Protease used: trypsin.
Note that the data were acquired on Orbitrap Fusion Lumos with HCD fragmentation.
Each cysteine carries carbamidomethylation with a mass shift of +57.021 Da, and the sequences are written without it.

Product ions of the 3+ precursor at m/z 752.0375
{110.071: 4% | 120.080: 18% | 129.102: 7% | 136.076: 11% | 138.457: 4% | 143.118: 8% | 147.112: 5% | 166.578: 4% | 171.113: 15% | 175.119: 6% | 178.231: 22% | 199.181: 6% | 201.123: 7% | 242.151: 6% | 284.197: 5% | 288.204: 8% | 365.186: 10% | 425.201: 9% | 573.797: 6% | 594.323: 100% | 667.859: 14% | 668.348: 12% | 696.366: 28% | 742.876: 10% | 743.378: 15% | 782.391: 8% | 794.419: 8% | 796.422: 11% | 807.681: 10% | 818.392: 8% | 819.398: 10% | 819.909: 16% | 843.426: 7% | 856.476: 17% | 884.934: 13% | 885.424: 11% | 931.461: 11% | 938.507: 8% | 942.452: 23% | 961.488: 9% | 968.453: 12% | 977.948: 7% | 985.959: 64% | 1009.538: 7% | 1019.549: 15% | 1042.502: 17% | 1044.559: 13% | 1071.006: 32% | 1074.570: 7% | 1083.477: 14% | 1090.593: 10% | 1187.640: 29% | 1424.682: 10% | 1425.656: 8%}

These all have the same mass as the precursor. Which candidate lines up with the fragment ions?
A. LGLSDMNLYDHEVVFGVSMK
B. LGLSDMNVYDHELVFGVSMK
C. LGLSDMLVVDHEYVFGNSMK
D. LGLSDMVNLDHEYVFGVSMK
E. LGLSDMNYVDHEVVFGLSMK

Option B. Matched b and y ions stand at 11 for A, 14 for B, 12 for C, 12 for D and 12 for E.

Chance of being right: 0.99
Peaks accounted for: [(110.071, "imm(H)"), (120.080, "imm(F)"), (129.102, "y(1)-H2O"), (136.076, "imm(Y)"), (143.118, "a(2)"), (147.112, "y(1)"), (171.113, "b(2)"), (284.197, "b(3)"), (365.186, "y(3)"), (573.797, "y(10)²⁺"), (668.348, "y(6)"), (819.398, "y(14)²⁺"), (884.934, "y(15)²⁺"), (942.452, "y(16)²⁺"), (985.959, "y(17)²⁺"), (1009.538, "y(9)"), (1042.502, "y(18)²⁺"), (1071.006, "y(19)²⁺"), (1424.682, "y(12)")]